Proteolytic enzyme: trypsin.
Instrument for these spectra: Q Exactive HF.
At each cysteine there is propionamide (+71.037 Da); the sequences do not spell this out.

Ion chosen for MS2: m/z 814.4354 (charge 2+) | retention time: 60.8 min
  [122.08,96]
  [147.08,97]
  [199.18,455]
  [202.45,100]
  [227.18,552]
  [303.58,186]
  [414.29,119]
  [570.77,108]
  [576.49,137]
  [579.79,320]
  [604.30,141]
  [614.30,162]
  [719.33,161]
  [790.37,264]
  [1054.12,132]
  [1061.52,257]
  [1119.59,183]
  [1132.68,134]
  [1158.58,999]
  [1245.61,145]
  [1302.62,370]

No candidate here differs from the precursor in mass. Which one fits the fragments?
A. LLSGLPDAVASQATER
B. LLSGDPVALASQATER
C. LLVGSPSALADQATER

C fits best. How many b and y ions match? 2 for A, 2 for B and 9 for C.

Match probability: 0.99
Matched peaks: 1158.58 -> y(11), 227.18 -> b(2), 199.18 -> a(2), 1302.62 -> y(13), 579.79 -> y(11) 2+, 790.37 -> y(7), 1061.52 -> y(10), 614.30 -> y(12)-H2O 2+, 719.33 -> y(6), 1245.61 -> y(12), 604.30 -> y(5)